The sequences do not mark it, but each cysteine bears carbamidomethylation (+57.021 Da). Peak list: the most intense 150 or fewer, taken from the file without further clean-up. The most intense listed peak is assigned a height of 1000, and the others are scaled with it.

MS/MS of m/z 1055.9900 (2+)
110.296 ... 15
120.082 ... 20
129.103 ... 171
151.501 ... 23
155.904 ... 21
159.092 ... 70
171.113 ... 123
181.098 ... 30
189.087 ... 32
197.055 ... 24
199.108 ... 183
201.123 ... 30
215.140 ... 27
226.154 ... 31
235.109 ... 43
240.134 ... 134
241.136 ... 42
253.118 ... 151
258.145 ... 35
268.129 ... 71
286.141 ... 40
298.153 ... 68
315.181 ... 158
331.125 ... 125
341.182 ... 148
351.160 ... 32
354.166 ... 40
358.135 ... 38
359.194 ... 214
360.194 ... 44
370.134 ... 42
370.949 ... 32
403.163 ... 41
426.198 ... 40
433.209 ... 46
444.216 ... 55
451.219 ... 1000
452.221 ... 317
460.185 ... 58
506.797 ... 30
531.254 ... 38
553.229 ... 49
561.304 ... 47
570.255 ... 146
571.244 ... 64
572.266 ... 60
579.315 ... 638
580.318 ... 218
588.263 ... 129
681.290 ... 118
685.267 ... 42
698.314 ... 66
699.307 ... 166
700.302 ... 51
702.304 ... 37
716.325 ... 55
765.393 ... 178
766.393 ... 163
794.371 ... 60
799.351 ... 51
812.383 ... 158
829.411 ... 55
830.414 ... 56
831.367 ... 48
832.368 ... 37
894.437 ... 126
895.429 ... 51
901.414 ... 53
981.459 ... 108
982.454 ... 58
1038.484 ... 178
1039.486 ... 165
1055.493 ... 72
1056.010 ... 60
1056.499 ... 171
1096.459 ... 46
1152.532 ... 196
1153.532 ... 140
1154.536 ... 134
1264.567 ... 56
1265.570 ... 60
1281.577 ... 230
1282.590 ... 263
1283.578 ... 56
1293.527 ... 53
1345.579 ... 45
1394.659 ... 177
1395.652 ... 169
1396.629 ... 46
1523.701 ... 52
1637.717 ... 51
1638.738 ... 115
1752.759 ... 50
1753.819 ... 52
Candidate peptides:
* GSLTNDQLENGSEWKPTSF as its M+1 isotope - 0.90
Mods: none
Elemental formula: C91H136N24O34
Theoretical neutral mass: 2108.9651 Da
Protein match: ORC ubiquitin ligase 1 (OBI1, Q5W0B1)
Residues: 594-612
Observed mass: 2109.965 Da (M+1 peak)
Fragment assignments:
253.118 y(2)+
354.166 y(3)+
451.219 y(4)+
579.315 y(5)+
765.393 y(6)+
894.437 y(7)+
981.459 y(8)+
1038.484 y(9)+
1152.532 y(10)+
1281.577 y(11)+
1394.659 y(12)+
258.145 b(3)+
359.194 b(4)+
588.263 b(6)+
716.325 b(7)+
829.411 b(8)+
1345.579 b(13)+
235.109 y(2)-H2O+
433.209 y(4)-H2O+
561.304 y(5)-H2O+
240.134 b(3)-H2O+
341.182 b(4)-H2O+
570.255 b(6)-H2O+
698.314 b(7)-H2O+
812.383 b(8)-NH3+
1055.493 prec++
171.113 PT-CO internal
181.098 PT-H2O internal
189.087 TS internal
199.108 PT internal
201.123 SL internal
215.140 LT internal
226.154 KP internal
268.129 PTS-H2O internal
286.141 PTS internal
315.181 WK internal
331.125 TND internal
358.135 NDQ internal
403.163 SEW internal
460.185 GSEW internal
531.254 SEWK internal
120.082 imm. F
159.092 imm. W
241.136 b(3)-H2O+ iso1
360.194 b(4)+ iso1
452.221 y(4)+ iso1
580.318 y(5)+ iso1
766.393 y(6)+ iso1
830.414 b(8)+ iso1
982.454 y(8)+ iso1
1039.486 y(9)+ iso1
1153.532 y(10)+ iso1
1154.536 y(10)+ iso2
1282.590 y(11)+ iso1
1395.652 y(12)+ iso1

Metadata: This sample is of Homo sapiens origin. Fragmentation method: HCD.